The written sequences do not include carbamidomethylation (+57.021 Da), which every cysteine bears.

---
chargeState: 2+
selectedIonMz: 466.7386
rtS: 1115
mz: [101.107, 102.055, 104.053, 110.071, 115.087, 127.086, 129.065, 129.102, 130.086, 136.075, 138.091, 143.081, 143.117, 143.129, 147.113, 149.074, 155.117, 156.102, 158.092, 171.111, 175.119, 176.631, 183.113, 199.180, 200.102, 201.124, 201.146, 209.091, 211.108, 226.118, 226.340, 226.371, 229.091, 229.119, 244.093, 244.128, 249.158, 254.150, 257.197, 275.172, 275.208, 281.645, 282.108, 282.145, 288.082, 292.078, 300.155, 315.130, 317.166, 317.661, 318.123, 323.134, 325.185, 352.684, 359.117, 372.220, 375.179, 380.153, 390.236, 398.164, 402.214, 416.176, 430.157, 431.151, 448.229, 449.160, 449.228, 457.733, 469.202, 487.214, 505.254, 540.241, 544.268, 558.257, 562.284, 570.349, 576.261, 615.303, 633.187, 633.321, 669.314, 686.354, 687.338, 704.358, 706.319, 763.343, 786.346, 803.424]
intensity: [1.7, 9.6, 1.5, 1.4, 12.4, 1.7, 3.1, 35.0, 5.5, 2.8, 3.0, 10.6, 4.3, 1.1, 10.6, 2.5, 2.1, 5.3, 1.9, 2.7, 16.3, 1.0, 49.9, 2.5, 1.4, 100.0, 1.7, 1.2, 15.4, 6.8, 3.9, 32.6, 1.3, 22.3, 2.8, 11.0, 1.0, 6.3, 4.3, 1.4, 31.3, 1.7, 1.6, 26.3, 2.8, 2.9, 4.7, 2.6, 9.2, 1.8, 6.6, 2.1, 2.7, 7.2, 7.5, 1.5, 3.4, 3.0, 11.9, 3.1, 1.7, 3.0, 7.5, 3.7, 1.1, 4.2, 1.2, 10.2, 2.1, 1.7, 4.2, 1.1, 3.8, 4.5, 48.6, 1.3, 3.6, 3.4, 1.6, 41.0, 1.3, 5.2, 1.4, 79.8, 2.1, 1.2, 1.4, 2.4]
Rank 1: EVAAGDDKK
Confidence in the match: near certain
Molecular formula: C38H65N11O16; Theoretical neutral mass: 931.4611 Da; Error: +1.7 ppm; Bond coverage: 8 of 8; From protein: 14-3-3 protein zeta/delta (YWHAZ, P63104); Location: 131-139; Taxon: Homo sapiens; Observed mass: 931.463 Da; Residues the ladder does not order: none
Interpreted peaks: y_1 at 147.113, y_2 at 275.208, y_3 at 390.236, y_4 at 505.254, y_5 at 562.284, y_5++ at 281.645, y_6 at 633.321, y_6++ at 317.166, y_7 at 704.358, y_7++ at 352.684, y_8 at 803.424, y_8++ at 402.214, b_2 at 229.119, b_3 at 300.155, y_1-H2O at 129.102, y_1-NH3 at 130.086, y_2-H2O at 257.197, y_3-H2O at 372.220, y_4-H2O++ at 244.128, y_5-H2O at 544.268, y_6-H2O at 615.303, y_7-H2O at 686.354, y_7-NH3 at 687.338, b_2-H2O at 211.108, b_3-H2O at 282.145, a_1 at 102.055, a_2 at 201.124, precursor-H2O++ at 457.733, AA-CO internal at 115.087, AG internal at 129.065, AA internal at 143.081, VA-CO internal at 143.117, VA internal at 171.111, AAG internal at 200.102, AGD internal at 244.093, GDD internal at 288.082, AAGD internal at 315.130, AGDD internal at 359.117, GDDK internal at 416.176, imm K at 101.107

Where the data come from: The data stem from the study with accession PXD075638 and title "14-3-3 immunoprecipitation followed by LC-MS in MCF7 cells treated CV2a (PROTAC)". Origin (species): Homo sapiens. The study tests whether a molecular glue-based PROTAC (CV2a), linking a 14-3-3/ERα stabilizer to a VHL ligand, stabilizes the 14-3-3/ERα complex in cells. MCF7 cells were treated with vehicle (DMSO) or 10 µM CV2a for 6 or 24 h, and endogenous 14-3-3 was immunoprecipitated and its interactors were profiled by label-free LC-MS/MS. The sample: strain: MCF7; material: cells; extract: pan-14-3-3 immunoprecipitation. The digestion used trypsin. The peptide ions were fragmented by HCD; the mass spectrometer was Orbitrap Exploris 480.